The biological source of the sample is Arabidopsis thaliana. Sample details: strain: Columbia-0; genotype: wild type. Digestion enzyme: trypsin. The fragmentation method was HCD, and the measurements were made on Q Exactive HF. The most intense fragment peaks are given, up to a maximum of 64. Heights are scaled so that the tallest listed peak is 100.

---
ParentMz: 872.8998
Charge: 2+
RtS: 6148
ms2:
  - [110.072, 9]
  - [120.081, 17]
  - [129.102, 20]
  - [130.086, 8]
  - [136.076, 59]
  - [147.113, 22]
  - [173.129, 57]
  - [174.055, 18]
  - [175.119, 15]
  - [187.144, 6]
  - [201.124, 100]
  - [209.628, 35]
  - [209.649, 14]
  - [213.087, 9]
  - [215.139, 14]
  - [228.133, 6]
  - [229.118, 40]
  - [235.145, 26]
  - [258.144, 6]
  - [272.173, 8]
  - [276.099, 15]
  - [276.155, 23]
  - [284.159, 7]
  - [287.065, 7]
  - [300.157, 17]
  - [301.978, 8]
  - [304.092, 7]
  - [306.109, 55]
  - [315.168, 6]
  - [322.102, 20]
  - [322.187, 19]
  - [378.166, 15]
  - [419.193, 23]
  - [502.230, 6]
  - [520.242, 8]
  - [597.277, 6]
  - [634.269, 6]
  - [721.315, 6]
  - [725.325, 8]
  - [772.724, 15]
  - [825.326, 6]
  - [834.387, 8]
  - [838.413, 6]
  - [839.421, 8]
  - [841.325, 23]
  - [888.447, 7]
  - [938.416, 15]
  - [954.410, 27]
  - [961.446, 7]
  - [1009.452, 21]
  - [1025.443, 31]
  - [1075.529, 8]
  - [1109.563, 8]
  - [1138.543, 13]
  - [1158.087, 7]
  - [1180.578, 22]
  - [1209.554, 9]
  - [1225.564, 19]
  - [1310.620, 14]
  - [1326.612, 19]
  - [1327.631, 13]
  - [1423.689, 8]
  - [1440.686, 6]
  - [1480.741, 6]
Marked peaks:
m/z 147.113: y1+
m/z 841.325: y7+
m/z 954.410: y8+
m/z 1025.443: y9+
m/z 1225.564: y11+
m/z 1326.612: y12+
m/z 306.109: b2+
m/z 419.193: b3+
m/z 520.242: b4+
m/z 129.102: y1-H2O+
m/z 130.086: y1-NH3+
m/z 961.446: y9-CH4SO+
m/z 502.230: b4-H2O+
Candidate: SW[Dioxidation]LTSLAIEDTSM[Oxidation]DK
Posterior probability: 0.90
Modified residues: dioxidation on W2 and oxidation on M13 | Elemental formula: C73H117N17O30S | Calculated mass: 1743.7873 Da | Explained intensity: 25% | Bonds covered: 7 of 14 | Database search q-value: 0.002 | Measured neutral mass: 1743.785 Da